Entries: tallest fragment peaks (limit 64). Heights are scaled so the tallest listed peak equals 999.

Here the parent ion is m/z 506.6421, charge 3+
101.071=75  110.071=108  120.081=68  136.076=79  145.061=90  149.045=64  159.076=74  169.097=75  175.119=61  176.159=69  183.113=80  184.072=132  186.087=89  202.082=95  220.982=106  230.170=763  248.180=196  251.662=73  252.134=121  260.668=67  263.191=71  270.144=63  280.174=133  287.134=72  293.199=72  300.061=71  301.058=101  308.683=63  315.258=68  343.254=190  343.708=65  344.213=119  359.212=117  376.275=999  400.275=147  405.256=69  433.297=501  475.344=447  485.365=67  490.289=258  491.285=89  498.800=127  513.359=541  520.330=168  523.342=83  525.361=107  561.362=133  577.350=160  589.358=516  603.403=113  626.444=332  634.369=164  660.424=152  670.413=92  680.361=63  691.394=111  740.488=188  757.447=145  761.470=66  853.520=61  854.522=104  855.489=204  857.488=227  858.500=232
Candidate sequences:
- (+229.16)-LM(+15.99)VPATGQVK(+229.16) [tentative]
- (+229.16)-IM(+15.99)VPATGQVK(+229.16) [tentative]
Observed mass: 1516.904 Da
Fragment annotation under the best match:
- imm Q, 101.07
- tag ion, 230.17
- int(PAT-H2O), 252.13
- int(PAT), 270.14
- int(TGQ), 287.13
- a1, 315.26
- b1, 343.25
- y1, 376.28
- y2, 475.34
- b2, 490.29
- b3-CH4SO, 525.36
- a3, 561.36
- b3, 589.36
- y3, 603.40
- y4, 660.42
- b5, 757.45
- y5, 761.47
- b6, 858.50
Apparently also in the isolation window: (+229.16)-IGLINSGGGSGK(+229.16) (3+), giving b2 400.28, y2 433.30, b3 513.36, y3 520.33, y4 577.35, b4 626.44, y5 634.37, y6 691.39, b5 740.49

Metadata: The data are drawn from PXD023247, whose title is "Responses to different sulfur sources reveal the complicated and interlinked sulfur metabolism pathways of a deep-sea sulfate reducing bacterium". Sample organism: Oceanidesulfovibrio marinus. Enzymatic digestion was performed using trypsin. Instrument and fragmentation method: Q Exactive Plus, HCD.